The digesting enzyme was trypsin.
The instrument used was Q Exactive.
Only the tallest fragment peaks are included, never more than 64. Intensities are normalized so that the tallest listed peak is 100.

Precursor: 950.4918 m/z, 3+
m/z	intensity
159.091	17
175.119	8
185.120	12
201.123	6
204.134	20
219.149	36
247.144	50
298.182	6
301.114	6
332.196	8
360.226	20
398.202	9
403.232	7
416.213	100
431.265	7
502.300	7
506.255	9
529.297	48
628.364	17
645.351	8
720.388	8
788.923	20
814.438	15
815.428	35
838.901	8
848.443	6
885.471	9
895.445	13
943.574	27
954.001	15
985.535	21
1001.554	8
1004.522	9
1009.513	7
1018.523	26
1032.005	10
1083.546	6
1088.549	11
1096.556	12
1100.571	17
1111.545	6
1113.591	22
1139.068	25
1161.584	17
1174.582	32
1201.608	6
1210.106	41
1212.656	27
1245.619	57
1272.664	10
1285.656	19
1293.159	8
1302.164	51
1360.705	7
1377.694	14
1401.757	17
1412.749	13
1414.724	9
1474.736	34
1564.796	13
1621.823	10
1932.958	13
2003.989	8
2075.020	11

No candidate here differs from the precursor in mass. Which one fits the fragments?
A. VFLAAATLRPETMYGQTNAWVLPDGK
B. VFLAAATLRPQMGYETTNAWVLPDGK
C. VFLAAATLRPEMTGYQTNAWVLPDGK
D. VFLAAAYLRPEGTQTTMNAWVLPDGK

Option A: VFLAAATLRPETMYGQTNAWVLPDGK. b and y ions matched to peaks: 25 for A, 22 for B, 23 for C and 17 for D.

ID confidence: 0.99
Annotation: y2 (204.134) | y4 (416.213) | y5 (529.297) | y6 (628.364) | y7 (814.438) | y8 (885.471) | y10 (1100.571) | y12 (1285.656) | y18++ (1032.005) | y19++ (1088.549) | y20++ (1139.068) | y21++ (1174.582) | y22++ (1210.106) | y23++ (1245.619) | y24++ (1302.164) | b2 (247.144) | b3 (360.226) | b4 (431.265) | b5 (502.300) | b9 (943.574) | b13 (1401.757) | b14 (1564.796) | b15 (1621.823) | b19++ (1018.523) | b20++ (1111.545) | y4-H2O (398.202) | y10-NH3 (1083.546) | y22-NH3++ (1201.608) | y24-H2O++ (1293.159) | b19-H2O++ (1009.513) | a2 (219.149) | int FLA (332.196) | int FLAA (403.232) | imm W (159.091)